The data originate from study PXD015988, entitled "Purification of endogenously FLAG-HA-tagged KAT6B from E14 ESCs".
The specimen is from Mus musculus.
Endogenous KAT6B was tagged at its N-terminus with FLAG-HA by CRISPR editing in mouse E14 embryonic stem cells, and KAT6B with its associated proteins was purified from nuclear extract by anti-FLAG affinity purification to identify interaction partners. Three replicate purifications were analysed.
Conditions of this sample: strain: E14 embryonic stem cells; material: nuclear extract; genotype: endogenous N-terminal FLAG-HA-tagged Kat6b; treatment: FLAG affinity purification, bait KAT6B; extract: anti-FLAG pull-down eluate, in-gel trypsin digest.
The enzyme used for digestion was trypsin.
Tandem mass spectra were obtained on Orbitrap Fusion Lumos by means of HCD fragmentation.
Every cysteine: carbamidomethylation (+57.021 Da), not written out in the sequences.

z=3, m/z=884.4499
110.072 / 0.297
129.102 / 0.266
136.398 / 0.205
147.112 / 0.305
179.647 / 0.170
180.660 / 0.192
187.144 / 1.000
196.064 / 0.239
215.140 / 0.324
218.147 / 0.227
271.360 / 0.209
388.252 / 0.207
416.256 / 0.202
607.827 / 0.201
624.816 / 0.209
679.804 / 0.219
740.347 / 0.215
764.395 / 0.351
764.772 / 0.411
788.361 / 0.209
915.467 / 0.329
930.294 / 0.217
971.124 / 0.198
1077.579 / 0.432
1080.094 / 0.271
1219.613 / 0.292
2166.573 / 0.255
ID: TIMSDKFVTTPSEHFVEGQTVVAK [highly likely]
Modifications: none; Formula: C118H187N29O38S; Calculated monoisotopic mass: 2650.3313 Da; Precursor mass error: -1.3 ppm; Explained intensity: 44%; Backbone bonds with an ion: 6 of 23; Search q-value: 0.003; From protein: Protein RRP5 homolog (Pdcd11, Q6NS46); Location: 759-782; Species: Mus musculus; Precursor neutral mass: 2650.328 Da
Annotated peaks: 187.144: a2, 1077.579: y10, 764.395: y14^2+, 215.140: b2, 147.112: y1, 110.072: imm(H), 129.102: y1-18, 218.147: y2, 607.827: y11^2+